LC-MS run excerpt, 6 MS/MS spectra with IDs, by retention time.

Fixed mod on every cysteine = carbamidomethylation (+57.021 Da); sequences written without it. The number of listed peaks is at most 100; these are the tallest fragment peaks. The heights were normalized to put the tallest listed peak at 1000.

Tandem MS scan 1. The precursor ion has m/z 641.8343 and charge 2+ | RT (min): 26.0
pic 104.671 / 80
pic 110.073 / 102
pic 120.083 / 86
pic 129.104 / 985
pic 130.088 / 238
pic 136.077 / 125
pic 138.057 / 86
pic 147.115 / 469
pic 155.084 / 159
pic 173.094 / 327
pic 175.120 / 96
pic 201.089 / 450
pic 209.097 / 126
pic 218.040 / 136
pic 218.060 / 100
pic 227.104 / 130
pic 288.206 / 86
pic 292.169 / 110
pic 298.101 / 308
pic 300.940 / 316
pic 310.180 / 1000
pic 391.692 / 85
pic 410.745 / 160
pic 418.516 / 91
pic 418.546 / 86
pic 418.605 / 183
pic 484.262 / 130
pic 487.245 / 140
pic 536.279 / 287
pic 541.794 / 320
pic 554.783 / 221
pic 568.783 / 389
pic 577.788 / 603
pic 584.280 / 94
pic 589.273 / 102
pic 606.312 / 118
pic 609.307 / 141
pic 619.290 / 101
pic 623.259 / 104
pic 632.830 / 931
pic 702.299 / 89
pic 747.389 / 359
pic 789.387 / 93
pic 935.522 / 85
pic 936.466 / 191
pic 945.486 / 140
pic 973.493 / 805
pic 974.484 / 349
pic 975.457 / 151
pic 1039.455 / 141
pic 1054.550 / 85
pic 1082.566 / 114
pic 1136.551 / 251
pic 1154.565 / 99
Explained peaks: 147.115 = y1, 310.180 = y2, 536.279 = y4, 410.745 = y6++, 935.522 = y7, 1082.566 = y8, 541.794 = y8++, 606.312 = y9++, 201.089 = b2, 619.290 = b5, 747.389 = b6, 973.493 = b8, 487.245 = b8++, 1136.551 = b9, 568.783 = b9++, 129.104 = y1-H2O, 130.088 = y1-NH3, 292.169 = y2-H2O, 173.094 = a2, 945.486 = a8, 632.830 = precursor-H2O++, 209.097 = int(PE-H2O), 227.104 = int(PE), 120.083 = imm F, 136.077 = imm Y
Top hit: AEFDRKPEYK
Confidence in the match: very strong, 99%
Precursor error: +14.6 ppm; Explained intensity: 65%; Measured neutral mass: 1281.654 Da

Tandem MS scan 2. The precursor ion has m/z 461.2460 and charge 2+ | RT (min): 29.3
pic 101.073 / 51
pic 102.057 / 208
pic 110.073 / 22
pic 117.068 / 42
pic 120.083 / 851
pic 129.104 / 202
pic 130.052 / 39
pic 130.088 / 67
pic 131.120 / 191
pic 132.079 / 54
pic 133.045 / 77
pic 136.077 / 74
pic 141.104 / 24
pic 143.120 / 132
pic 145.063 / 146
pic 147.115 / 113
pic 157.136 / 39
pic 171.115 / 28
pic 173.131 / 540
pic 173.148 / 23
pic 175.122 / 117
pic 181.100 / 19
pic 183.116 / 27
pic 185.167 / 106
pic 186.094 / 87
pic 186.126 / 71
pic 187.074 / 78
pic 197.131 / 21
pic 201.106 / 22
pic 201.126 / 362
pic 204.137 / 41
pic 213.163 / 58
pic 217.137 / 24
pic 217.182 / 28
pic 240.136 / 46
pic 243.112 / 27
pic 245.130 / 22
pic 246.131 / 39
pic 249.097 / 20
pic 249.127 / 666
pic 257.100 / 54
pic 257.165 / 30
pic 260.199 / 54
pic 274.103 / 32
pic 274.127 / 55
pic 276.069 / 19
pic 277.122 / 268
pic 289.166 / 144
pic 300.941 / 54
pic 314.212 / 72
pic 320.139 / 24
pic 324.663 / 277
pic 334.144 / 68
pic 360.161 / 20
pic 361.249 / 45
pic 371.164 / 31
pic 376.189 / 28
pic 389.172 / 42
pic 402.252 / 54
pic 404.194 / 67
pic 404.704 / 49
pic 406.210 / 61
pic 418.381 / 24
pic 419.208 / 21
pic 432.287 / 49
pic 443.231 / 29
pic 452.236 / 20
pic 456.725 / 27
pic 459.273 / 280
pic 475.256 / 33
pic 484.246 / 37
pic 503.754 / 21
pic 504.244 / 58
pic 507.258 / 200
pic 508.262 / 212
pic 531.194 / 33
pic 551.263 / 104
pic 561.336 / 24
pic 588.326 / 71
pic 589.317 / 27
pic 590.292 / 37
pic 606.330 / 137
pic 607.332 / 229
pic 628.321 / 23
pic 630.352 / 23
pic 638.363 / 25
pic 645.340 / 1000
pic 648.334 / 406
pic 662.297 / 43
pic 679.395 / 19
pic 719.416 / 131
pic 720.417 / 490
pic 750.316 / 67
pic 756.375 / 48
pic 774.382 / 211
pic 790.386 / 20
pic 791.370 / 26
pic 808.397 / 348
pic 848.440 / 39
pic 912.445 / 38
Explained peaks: 147.115 = y1, 260.199 = y2, 361.249 = y3, 432.287 = y4, 561.336 = y5, 808.397 = y7, 404.704 = y7++, 274.127 = b2, 662.297 = b6, 129.104 = y1-H2O, 130.088 = y1-NH3, 630.352 = y6-H2O, 790.386 = y7-H2O, 791.370 = y7-NH3, 246.131 = a2, 452.236 = precursor-H2O++, 102.057 = imm E, 133.045 = imm C(cam)
Top hit: ICSEATLK
Confidence in the match: strong, 90%
Precursor error: +14.9 ppm; Explained intensity: 13%; Measured neutral mass: 920.477 Da
Likely interfering peptide: TVIVTGSSR (2+), giving 175.122 = y1, 201.126 = b2, 314.212 = b3, 406.210 = y4, 507.258 = y5, 606.330 = y6, 719.416 = y7

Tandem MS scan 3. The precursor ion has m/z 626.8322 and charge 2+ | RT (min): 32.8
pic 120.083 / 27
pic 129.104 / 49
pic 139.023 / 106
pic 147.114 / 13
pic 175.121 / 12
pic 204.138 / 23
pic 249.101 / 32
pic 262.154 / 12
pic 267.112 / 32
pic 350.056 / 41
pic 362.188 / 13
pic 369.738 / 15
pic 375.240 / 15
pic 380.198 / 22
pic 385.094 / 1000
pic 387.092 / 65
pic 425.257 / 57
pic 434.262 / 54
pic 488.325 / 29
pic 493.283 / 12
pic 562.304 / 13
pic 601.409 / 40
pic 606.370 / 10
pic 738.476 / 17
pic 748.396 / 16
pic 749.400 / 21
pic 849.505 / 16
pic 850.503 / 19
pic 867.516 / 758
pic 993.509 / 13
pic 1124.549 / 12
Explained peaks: 147.114 = y1, 204.138 = y2, 993.509 = y9, 1124.549 = y10
Top hit: KMNYAVNVEGK
Confidence in the match: strong, 90%
Precursor error: +17.3 ppm; Explained intensity: 2%; Measured neutral mass: 1251.650 Da

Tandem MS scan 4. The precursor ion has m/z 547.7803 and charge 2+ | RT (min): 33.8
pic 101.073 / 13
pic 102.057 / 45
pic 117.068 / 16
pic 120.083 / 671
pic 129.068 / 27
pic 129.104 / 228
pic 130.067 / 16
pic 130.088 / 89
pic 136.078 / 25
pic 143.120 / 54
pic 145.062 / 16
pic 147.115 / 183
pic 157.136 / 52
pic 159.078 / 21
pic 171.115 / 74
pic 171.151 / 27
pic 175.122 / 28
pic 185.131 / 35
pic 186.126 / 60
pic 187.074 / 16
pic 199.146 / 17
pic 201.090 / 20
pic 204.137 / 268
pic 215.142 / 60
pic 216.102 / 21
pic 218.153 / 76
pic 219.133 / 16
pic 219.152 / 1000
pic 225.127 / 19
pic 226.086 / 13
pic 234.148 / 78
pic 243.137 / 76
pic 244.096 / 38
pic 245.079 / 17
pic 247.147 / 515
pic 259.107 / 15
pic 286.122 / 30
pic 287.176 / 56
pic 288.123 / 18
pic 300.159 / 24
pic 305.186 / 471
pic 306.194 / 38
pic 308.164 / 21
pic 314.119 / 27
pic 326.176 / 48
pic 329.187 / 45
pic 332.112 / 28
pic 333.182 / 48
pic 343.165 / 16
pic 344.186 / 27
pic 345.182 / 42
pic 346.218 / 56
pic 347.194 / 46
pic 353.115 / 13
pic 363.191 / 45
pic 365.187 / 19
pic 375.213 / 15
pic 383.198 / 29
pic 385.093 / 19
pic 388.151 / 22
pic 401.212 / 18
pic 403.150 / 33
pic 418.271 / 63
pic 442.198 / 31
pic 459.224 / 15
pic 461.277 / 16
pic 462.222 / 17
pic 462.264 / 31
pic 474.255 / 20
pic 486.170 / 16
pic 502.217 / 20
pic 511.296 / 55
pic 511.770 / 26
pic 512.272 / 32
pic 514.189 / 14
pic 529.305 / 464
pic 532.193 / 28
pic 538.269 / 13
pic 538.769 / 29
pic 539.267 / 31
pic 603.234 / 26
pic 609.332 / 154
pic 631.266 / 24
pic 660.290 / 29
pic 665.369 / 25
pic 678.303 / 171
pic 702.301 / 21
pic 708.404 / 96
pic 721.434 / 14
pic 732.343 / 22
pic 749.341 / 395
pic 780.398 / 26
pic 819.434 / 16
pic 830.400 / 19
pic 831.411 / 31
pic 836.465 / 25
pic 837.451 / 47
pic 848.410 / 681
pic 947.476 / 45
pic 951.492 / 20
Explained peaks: 147.115 = y1, 218.153 = y2, 347.194 = y3, 462.222 = y4, 678.303 = y6, 749.341 = y7, 848.410 = y8, 947.476 = y9, 247.147 = b2, 346.218 = b3, 129.104 = y1-H2O, 130.088 = y1-NH3, 329.187 = y3-H2O, 660.290 = y6-H2O, 830.400 = y8-H2O, 219.152 = a2, 538.769 = precursor-H2O++, 539.267 = precursor-NH3++, 143.120 = int(VA-CO), 171.115 = int(VA), 171.151 = int(VV-CO), 199.146 = int(VV), 201.090 = int(AE), 245.079 = int(DE), 288.123 = int(AES), 300.159 = int(VAE), 332.112 = int(ESD), 403.150 = int(AESD), 102.057 = imm E, 120.083 = imm F
Top hit: FVVAESDEAK
Confidence in the match: very strong, 99%
Precursor error: +15.4 ppm; Explained intensity: 58%; Measured neutral mass: 1093.546 Da

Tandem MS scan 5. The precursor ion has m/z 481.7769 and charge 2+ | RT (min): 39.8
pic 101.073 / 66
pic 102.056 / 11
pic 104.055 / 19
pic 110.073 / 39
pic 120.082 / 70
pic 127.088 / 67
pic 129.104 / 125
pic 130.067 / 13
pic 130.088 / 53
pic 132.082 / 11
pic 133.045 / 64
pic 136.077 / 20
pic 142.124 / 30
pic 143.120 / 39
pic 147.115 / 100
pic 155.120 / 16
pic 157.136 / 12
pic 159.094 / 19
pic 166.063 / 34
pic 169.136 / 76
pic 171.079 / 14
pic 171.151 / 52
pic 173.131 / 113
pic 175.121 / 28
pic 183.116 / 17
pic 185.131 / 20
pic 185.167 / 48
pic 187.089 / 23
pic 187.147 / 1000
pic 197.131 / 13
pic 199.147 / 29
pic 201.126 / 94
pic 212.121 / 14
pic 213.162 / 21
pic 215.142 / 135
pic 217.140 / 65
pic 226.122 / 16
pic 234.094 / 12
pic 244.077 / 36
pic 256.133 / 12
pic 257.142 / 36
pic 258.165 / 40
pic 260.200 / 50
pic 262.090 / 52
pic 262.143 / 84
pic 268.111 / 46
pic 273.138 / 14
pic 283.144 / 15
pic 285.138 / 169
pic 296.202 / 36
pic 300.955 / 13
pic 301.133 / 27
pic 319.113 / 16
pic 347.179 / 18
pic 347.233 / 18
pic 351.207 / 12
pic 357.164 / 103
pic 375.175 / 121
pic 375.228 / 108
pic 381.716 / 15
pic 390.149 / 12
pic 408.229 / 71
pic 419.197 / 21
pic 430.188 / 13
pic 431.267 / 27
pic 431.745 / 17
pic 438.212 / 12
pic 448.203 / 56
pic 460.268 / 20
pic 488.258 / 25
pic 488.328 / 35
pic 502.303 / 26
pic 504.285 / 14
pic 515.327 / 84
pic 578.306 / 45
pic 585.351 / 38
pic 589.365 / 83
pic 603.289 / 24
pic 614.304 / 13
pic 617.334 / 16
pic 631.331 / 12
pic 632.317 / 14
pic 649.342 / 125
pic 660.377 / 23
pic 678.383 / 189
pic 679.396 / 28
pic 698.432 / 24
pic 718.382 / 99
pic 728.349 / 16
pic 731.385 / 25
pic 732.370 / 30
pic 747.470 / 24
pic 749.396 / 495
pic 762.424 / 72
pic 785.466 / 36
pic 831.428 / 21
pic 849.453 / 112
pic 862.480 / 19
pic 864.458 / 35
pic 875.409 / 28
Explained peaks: 260.200 = y2, 431.267 = y4, 578.306 = y5, 649.342 = y6, 762.424 = y7, 381.716 = y7++, 849.453 = y8, 201.126 = b2, 632.317 = y6-NH3, 698.432 = y7-CH4SO, 785.466 = y8-CH4SO, 183.116 = b2-H2O, 296.202 = b3-H2O, 173.131 = a2, 104.055 = imm M
Top hit: LSIAM(ox)GNKI
Confidence in the match: strong, 90%
Precursor error: +13.1 ppm; Explained intensity: 14%; Measured neutral mass: 961.539 Da

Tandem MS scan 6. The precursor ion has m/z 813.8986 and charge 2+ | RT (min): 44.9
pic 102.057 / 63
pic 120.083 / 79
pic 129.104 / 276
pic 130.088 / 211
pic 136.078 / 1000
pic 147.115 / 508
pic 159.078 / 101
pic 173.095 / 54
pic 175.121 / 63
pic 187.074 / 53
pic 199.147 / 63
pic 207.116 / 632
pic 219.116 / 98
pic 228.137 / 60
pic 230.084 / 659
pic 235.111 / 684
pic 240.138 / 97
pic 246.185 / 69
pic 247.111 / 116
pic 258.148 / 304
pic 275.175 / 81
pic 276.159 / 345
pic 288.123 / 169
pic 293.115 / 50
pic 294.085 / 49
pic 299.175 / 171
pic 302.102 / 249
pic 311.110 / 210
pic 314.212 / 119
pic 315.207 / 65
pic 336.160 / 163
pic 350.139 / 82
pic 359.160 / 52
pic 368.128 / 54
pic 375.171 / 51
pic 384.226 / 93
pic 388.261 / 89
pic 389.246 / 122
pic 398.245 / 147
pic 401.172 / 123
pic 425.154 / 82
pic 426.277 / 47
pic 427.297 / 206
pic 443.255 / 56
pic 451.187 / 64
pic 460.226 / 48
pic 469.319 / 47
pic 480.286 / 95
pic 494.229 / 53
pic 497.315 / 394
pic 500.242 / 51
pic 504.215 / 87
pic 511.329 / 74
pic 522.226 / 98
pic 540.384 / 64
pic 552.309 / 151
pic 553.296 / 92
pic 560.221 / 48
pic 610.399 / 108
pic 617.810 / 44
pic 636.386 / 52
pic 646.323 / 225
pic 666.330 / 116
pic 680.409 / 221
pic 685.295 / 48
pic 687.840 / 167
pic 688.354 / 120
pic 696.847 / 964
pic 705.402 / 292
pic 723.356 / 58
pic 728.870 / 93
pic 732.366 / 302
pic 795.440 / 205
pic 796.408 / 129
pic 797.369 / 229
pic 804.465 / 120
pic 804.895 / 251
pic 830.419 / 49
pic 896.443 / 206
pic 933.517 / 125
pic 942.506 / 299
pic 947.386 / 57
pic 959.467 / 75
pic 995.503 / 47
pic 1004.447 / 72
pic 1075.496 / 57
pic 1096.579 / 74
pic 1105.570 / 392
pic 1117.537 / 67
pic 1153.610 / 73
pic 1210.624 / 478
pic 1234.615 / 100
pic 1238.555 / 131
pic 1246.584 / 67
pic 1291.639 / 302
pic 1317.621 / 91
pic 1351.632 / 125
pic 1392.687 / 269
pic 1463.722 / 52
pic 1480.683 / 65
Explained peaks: 147.115 = y1, 276.159 = y2, 389.246 = y3, 552.309 = y4, 680.409 = y5, 795.440 = y6, 942.506 = y7, 1105.570 = y8, 1234.615 = y9, 617.810 = y9++, 1291.639 = y10, 646.323 = y10++, 1392.687 = y11, 696.847 = y11++, 1463.722 = y12, 732.366 = y12++, 235.111 = b2, 336.160 = b3, 522.226 = b5, 685.295 = b6, 947.386 = b8, 1075.496 = b9, 1238.555 = b10, 1351.632 = b11, 1480.683 = b12, 129.104 = y1-H2O, 130.088 = y1-NH3, 258.148 = y2-H2O, 687.840 = y11-H2O++, 723.356 = y12-H2O++, 375.171 = b4-H2O, 504.215 = b5-H2O, 207.116 = a2, 494.229 = a5, 804.895 = precursor-H2O++, 159.078 = int(TG), 173.095 = int(AT), 187.074 = int(GE), 288.123 = int(TGE), 293.115 = int(EY), 350.139 = int(GEY), 359.160 = int(ATGE), 451.187 = int(TGEY), 102.057 = imm E, 120.083 = imm F, 136.078 = imm Y
Top hit: YATGEYFDKYIEK
Confidence in the match: very strong, 99%
Precursor error: +13.1 ppm; Explained intensity: 59%; Measured neutral mass: 1625.783 Da

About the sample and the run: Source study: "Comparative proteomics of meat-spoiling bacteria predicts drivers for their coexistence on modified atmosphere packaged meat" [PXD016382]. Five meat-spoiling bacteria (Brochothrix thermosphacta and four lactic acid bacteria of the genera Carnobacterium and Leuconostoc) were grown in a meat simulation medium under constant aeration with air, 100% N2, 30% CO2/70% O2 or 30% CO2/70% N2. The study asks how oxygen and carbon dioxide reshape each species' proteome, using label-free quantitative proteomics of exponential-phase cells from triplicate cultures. Recorded for this sample: material: bacterial cells; medium: meat simulation medium; time: exponential growth phase. Enzyme used for proteolysis: trypsin. Run on Q Exactive HF-X, fragmented with HCD.